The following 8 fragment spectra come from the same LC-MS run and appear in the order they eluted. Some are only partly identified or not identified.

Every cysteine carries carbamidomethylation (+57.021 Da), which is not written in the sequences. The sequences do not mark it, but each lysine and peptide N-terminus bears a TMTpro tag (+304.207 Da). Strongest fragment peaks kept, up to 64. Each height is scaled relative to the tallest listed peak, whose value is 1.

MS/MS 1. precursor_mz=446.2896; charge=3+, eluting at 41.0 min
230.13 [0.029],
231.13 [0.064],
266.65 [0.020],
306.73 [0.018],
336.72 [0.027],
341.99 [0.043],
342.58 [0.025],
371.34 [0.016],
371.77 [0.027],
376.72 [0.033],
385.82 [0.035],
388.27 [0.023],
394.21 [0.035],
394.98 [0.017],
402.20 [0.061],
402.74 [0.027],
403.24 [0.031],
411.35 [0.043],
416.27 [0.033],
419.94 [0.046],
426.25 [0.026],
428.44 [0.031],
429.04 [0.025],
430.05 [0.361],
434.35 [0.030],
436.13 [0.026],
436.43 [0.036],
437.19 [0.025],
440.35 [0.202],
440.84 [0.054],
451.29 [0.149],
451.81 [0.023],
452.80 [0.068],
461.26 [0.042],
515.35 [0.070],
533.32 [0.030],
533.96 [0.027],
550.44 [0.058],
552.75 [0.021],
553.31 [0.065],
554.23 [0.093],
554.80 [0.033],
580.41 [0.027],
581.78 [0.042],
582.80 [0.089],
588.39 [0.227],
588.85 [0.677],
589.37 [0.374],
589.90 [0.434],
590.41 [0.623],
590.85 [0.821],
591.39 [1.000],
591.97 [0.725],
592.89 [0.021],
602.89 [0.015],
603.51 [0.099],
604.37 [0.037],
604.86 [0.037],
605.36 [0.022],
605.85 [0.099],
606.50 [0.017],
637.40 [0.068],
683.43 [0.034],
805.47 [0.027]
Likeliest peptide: RAPASVK (confidence 90%)
Peak annotations:
m/z 451.29: y1+
m/z 550.44: y2+
m/z 637.40: y3+
m/z 805.47: y5+
m/z 461.26: b1+
m/z 440.35: prec-H2O+++

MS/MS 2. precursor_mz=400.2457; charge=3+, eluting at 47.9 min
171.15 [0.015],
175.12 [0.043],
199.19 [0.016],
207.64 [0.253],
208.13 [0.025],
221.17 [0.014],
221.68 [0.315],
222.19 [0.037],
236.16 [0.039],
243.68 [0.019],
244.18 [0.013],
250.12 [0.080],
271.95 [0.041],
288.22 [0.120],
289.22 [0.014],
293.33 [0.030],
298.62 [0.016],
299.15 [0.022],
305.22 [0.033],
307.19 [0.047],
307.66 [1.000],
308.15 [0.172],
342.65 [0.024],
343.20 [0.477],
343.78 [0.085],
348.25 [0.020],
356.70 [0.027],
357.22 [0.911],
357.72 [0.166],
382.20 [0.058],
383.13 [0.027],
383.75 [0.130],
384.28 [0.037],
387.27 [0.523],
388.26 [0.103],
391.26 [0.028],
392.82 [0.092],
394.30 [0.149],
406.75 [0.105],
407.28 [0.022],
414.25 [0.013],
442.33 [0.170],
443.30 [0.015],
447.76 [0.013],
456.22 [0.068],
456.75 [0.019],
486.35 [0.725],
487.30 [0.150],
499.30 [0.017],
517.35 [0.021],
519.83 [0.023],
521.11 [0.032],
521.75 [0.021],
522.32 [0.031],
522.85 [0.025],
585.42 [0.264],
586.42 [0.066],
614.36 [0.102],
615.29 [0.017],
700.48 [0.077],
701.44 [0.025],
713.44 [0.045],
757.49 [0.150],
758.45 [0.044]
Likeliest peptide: HGDVVVIR (confidence 99%)
Peak annotations:
m/z 175.12: y1+
m/z 288.22: y2+
m/z 387.27: y3+
m/z 486.35: y4+
m/z 585.42: y5+
m/z 293.33: y5++
m/z 700.48: y6+
m/z 757.49: y7+
m/z 442.33: b1+
m/z 221.68: b1++
m/z 250.12: b2++
m/z 614.36: b3+
m/z 307.66: b3++
m/z 713.44: b4+
m/z 357.22: b4++
m/z 406.75: b5++
m/z 394.30: prec-H2O+++
m/z 388.26: y3+ iso1
m/z 443.30: b1+ iso1
m/z 487.30: y4+ iso1
m/z 615.29: b3+ iso1
m/z 701.44: y6+ iso1
m/z 758.45: y7+ iso1

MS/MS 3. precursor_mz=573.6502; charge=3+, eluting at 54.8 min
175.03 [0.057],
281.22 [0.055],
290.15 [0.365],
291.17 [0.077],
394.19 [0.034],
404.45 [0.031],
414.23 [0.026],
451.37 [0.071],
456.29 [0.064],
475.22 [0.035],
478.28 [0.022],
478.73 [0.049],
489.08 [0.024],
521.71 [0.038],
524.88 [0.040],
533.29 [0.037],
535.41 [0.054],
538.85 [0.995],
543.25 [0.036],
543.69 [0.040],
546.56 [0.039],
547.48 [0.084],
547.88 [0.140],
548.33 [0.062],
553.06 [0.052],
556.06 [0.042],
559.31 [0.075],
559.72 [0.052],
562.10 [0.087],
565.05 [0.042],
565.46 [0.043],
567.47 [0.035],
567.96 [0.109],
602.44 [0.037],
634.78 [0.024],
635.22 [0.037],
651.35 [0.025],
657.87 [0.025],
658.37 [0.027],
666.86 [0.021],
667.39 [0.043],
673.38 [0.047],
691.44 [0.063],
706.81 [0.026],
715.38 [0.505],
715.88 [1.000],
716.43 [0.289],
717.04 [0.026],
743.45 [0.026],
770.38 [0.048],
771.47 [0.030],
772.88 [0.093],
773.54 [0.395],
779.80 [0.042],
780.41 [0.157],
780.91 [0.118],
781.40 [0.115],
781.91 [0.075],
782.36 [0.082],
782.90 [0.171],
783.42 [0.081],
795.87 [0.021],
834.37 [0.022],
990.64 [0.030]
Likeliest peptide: AILASATPERDDR (confidence 99%)
Peak annotations:
m/z 175.03: y1+
m/z 290.15: y2+
m/z 394.19: y6++
m/z 559.31: y10++
m/z 602.44: b3+
m/z 657.87: b10++
m/z 715.88: b11++
m/z 772.88: b12++
m/z 543.25: y4-H2O+
m/z 567.96: prec-H2O+++

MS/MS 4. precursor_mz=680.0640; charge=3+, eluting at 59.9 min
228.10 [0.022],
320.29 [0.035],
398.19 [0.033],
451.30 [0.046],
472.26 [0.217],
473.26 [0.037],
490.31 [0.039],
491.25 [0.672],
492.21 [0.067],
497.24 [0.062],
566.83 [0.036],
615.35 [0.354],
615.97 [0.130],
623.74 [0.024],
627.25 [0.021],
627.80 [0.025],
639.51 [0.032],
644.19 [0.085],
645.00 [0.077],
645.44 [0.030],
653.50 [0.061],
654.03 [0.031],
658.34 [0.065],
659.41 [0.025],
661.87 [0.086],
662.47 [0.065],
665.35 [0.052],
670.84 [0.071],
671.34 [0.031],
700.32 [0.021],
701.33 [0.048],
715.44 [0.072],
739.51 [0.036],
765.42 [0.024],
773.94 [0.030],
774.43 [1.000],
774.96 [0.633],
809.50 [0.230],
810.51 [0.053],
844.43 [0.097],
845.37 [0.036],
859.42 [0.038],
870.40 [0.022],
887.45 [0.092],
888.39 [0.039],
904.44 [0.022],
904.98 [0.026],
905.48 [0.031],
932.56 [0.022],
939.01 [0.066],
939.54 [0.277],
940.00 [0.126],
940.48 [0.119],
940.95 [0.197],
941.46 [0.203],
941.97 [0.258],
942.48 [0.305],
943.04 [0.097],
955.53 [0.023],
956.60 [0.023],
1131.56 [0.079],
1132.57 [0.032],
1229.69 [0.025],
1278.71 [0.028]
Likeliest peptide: ADIRPGVTDGLTSK (confidence 80%); alternatively ADLRPGVTDGLTSK (confidence 5%)
Peak annotations, assuming the first:
m/z 451.30: y1+
m/z 639.51: y3+
m/z 320.29: y3++
m/z 809.50: y5+
m/z 1278.71: y10+
m/z 774.43: y12++
m/z 491.25: b2+
m/z 1229.69: b9+
m/z 615.35: b9++
m/z 644.19: b10++
m/z 700.32: b11++
m/z 492.21: b2+ iso1
m/z 810.51: y5+ iso1

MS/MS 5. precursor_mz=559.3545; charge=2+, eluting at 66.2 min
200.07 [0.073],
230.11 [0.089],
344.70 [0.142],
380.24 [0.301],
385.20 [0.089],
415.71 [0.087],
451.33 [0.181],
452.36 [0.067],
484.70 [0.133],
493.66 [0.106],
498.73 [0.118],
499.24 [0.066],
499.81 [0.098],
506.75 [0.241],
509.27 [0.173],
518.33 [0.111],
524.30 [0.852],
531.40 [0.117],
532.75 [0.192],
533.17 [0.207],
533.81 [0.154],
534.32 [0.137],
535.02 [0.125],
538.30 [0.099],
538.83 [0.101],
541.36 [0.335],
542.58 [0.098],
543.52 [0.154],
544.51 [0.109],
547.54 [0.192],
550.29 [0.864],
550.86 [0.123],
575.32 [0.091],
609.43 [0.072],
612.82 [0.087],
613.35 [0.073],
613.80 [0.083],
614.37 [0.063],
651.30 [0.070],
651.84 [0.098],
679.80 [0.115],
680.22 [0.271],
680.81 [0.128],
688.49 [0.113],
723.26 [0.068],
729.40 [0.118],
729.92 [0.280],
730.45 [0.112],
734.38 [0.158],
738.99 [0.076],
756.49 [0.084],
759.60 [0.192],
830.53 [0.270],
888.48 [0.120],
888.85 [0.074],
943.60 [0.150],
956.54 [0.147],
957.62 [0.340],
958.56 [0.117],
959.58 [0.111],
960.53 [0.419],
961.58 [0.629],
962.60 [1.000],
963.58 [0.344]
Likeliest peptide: GAAALAALR (confidence 90%)
Peak annotations:
m/z 543.52: y5+
m/z 756.49: y8+
m/z 575.32: b4+
m/z 688.49: b5+
m/z 759.60: b6+
m/z 830.53: b7+
m/z 943.60: b8+
m/z 550.29: prec-H2O++

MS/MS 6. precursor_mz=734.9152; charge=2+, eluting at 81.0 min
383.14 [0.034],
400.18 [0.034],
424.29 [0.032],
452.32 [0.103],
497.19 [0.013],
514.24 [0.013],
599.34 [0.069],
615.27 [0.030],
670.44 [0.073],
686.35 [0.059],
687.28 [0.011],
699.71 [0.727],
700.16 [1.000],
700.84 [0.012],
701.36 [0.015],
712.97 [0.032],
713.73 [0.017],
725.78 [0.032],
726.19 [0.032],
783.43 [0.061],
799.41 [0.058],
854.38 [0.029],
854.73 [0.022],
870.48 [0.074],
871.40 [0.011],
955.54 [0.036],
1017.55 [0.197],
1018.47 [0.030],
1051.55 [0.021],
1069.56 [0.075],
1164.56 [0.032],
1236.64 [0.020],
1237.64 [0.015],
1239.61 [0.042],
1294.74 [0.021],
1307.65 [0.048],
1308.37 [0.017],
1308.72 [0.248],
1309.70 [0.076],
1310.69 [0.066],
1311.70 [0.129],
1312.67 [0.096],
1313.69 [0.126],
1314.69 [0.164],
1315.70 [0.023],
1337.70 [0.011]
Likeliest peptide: FFALATNPGAR (confidence 99%)
Peak annotations:
m/z 400.18: y4+
m/z 615.27: y6+
m/z 686.35: y7+
m/z 799.41: y8+
m/z 870.48: y9+
m/z 1017.55: y10+
m/z 452.32: b1+
m/z 599.34: b2+
m/z 670.44: b3+
m/z 783.43: b4+
m/z 854.38: b5+
m/z 955.54: b6+
m/z 1069.56: b7+
m/z 1294.74: b10+
m/z 383.14: y4-NH3+
m/z 497.19: y5-NH3+
m/z 1051.55: b7-H2O+
m/z 424.29: a1+
m/z 687.28: y7+ iso1
m/z 871.40: y9+ iso1
m/z 1018.47: y10+ iso1

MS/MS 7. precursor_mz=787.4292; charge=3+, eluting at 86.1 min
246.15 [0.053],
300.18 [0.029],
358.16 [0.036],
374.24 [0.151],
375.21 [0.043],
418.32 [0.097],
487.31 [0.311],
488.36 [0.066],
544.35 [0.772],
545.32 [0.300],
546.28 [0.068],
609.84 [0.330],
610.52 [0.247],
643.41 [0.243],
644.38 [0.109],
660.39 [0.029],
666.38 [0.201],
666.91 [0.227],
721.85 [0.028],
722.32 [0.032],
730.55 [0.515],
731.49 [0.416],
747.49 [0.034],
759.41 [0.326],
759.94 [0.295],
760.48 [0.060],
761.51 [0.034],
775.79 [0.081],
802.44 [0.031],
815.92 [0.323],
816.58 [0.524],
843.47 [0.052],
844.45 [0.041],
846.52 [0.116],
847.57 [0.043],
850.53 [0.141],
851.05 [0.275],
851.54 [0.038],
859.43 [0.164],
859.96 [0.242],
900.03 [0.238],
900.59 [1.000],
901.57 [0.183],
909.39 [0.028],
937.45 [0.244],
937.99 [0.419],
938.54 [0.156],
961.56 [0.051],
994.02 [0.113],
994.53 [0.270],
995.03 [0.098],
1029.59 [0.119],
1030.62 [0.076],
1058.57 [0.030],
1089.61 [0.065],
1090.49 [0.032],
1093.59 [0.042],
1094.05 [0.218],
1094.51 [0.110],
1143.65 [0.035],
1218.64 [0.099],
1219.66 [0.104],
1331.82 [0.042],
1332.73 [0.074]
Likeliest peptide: IQGGSVDQEIEGLSVGLQAR (confidence 99%)
Peak annotations:
m/z 246.15: y2+
m/z 374.24: y3+
m/z 487.31: y4+
m/z 544.35: y5+
m/z 643.41: y6+
m/z 730.55: y7+
m/z 843.47: y8+
m/z 900.59: y9+
m/z 1029.59: y10+
m/z 851.05: y16++
m/z 418.32: b1+
m/z 660.39: b4+
m/z 747.49: b5+
m/z 846.52: b6+
m/z 961.56: b7+
m/z 1089.61: b8+
m/z 1218.64: b9+
m/z 609.84: b9++
m/z 1331.82: b10+
m/z 666.38: b10++
m/z 759.41: b12++
m/z 815.92: b13++
m/z 859.43: b14++
m/z 937.99: b16++
m/z 994.53: b17++
m/z 1094.05: b19++
m/z 721.85: b11-H2O++
m/z 850.53: b14-H2O++
m/z 900.03: b15-H2O++
m/z 375.21: y3+ iso1
m/z 488.36: y4+ iso1
m/z 545.32: y5+ iso1
m/z 644.38: y6+ iso1
m/z 847.57: b6+ iso1
m/z 901.57: y9+ iso1
m/z 1030.62: y10+ iso1
m/z 1090.49: b8+ iso1

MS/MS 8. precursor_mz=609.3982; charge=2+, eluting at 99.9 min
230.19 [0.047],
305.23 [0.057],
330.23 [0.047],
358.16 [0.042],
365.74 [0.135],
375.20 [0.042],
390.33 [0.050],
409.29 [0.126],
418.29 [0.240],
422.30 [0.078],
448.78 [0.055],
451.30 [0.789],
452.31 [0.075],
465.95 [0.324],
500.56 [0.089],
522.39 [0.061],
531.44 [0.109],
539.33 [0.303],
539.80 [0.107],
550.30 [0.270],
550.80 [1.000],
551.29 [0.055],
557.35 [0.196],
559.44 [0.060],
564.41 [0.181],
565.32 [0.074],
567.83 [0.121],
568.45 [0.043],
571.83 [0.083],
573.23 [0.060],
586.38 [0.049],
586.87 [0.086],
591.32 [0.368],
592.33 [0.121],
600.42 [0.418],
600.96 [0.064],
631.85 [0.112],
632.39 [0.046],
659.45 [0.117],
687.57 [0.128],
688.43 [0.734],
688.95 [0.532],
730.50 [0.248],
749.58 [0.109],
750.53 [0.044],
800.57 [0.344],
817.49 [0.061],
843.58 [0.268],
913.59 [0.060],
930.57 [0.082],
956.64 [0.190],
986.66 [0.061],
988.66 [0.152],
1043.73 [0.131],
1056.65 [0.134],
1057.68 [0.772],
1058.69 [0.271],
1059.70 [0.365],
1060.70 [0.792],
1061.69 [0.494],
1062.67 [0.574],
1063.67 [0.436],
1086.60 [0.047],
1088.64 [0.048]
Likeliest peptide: LLQALLSR (confidence 90%)
Peak annotations:
m/z 375.20: y3+
m/z 559.44: y5+
m/z 687.57: y6+
m/z 800.57: y7+
m/z 418.29: b1+
m/z 531.44: b2+
m/z 659.45: b3+
m/z 730.50: b4+
m/z 843.58: b5+
m/z 956.64: b6+
m/z 1043.73: b7+
m/z 358.16: y3-NH3+
m/z 390.33: a1+
m/z 600.42: prec-H2O++

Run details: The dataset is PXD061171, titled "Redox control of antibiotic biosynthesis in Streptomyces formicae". The sample was taken from Streptomyces formicae. Experimental condition: material: whole-cell biomass; medium: SFM agar; time: 5 days growth. Protease for the digest: trypsin. Mass spectrometer: Orbitrap Eclipse. Fragmentation method: CID. Fragments were measured at unit resolution, so match them within 0.5 m/z.